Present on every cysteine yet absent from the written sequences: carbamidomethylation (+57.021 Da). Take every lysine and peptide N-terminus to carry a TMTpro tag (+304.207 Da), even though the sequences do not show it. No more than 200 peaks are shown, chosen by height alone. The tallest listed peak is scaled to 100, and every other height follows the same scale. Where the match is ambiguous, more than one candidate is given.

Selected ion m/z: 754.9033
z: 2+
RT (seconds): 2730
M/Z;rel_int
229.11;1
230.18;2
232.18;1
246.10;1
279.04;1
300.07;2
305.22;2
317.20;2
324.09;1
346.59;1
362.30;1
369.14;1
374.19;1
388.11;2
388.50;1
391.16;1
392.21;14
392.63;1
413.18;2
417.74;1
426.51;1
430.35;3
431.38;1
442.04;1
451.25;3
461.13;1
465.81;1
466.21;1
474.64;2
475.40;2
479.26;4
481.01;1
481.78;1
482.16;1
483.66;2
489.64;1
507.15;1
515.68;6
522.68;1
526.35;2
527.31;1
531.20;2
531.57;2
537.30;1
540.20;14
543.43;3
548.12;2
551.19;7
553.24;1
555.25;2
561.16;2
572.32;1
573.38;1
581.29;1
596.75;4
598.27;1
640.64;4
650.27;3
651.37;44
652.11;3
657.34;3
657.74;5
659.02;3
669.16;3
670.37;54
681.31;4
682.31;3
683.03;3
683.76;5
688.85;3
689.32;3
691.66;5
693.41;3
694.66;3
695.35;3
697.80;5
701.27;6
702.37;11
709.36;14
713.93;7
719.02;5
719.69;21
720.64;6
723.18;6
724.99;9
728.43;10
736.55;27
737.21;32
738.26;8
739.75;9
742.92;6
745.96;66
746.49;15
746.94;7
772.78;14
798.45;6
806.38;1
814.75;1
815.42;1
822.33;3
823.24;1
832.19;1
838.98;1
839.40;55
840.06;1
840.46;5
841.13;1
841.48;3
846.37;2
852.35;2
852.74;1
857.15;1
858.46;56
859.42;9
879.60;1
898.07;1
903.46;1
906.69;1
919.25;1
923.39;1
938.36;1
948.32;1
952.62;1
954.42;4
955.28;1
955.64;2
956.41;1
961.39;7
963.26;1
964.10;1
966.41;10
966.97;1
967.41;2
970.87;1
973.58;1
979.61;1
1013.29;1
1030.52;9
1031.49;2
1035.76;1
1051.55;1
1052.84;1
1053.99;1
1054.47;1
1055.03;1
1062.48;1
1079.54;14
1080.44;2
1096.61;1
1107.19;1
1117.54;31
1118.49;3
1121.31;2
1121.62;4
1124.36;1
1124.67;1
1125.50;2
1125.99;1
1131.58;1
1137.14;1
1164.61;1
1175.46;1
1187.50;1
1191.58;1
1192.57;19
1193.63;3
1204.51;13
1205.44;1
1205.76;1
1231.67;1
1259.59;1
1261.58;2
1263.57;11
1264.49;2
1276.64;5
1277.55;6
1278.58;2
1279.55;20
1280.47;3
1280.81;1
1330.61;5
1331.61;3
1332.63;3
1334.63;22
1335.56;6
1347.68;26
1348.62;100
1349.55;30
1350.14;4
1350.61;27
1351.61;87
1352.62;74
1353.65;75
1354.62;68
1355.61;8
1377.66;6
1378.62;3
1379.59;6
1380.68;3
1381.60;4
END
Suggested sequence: SSGDNSNIIAAR (0.98)
Mods: only the fixed ones
Elemental formula: C55[13C]7H106N18[15N]2O23
Theoretical neutral mass: 1507.7915 Da
Mass error: +0.3 ppm
Explained intensity: 23%
Cleavages seen: 9 of 11
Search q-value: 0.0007
Neutral mass: 1507.792 Da
Cleavage: one end was not made by the enzyme
Identified fragments:
m/z 300.07: y3-NH3
m/z 392.21: b1
m/z 430.35: y4
m/z 431.38: y4 isotope
m/z 451.25: a2
m/z 479.26: b2
m/z 526.35: y5-NH3
m/z 543.43: y5
m/z 651.37: b4
m/z 657.34: y6
m/z 745.96: parent-H2O^2+
m/z 858.46: y8
m/z 859.42: y8 isotope
m/z 966.41: b7
m/z 1030.52: y10
m/z 1031.49: y10 isotope
m/z 1079.54: b8
m/z 1080.44: b8 isotope
m/z 1117.54: y11
m/z 1118.49: y11 isotope
m/z 1192.57: b9
m/z 1193.63: b9 isotope
m/z 1263.57: b10
m/z 1264.49: b10 isotope
m/z 1334.63: b11
m/z 1335.56: b11 isotope

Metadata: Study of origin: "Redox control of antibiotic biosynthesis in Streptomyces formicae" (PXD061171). The sample originates from Streptomyces formicae. Conditions of this sample: material: whole-cell biomass; medium: SFM agar; time: 5 days growth. Cleaved with trypsin. Acquisition details: instrument Orbitrap Eclipse, fragmentation CID. The fragment scans are low resolution (about ±0.5 m/z).